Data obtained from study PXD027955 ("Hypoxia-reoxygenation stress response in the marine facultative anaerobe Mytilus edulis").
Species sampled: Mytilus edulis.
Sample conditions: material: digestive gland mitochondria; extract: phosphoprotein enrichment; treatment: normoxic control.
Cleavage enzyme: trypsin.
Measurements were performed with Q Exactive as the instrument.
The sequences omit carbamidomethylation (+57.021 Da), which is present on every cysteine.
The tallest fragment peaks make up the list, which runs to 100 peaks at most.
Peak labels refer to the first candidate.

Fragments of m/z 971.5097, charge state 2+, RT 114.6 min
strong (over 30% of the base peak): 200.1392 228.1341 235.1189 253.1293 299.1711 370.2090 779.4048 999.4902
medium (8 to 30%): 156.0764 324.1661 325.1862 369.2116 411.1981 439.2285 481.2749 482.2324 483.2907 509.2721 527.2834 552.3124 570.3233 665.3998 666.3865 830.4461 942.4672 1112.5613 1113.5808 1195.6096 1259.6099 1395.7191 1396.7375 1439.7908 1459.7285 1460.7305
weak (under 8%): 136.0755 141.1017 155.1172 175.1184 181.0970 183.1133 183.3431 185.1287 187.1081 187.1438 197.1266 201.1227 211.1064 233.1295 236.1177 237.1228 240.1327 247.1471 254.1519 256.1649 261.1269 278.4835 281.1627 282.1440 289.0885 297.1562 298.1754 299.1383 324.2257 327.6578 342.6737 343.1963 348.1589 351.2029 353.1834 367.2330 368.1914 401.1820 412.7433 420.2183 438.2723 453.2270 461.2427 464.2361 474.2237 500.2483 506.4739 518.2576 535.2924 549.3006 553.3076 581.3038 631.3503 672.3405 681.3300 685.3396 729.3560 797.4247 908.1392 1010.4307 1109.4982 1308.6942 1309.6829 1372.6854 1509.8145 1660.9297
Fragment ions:
253.1293	y2
299.1711	b3
228.1341	b2
779.4048	y8
370.2090	b4
200.1392	a2
999.4902	y10
235.1189	y2-H2O
482.2324	y5
552.3124	b6-H2O
156.0764	y1
411.1981	y4
324.1661	y3
1195.6096	y12-CH4SO
483.2907	b5
1460.7305	y14 isotope
942.4672	y9
1259.6099	y12
1459.7285	y14
830.4461	b8
1395.7191	y14-CH4SO
527.2834	PTVASA internal
666.3865	b7-NH3
570.3233	b6
665.3998	b7-H2O
369.2116	PTVA internal
581.3038	y6
500.2483	y10++
461.2427	LSLM[+15.9949] internal
1372.6854	y13
343.1963	AALS internal
353.1834	b4-NH3
282.1440	b3-NH3
1308.6942	y13-CH4SO
183.1133	LS-H2O internal
136.0755	imm Y
256.1649	IAA internal
261.1269	LM[+15.9949] internal
348.1589	SLM[+15.9949] internal
298.1754	PTV internal
281.1627	b3-H2O
185.1287	IA internal
233.1295	LM[+15.9949]-CO internal
211.1064	b2-NH3
201.1227	LS internal
Match: NIAALSLM[+15.9949]IGYPTVASAPH, 0.99
Formula: C87H140N22O26S; Theoretical neutral mass: 1941.0030 Da; Error: +1.0 ppm; Intensity explained: 73%; Observed mass: 1941.005 Da; Residues the ladder does not order: N1-I2, P12-T13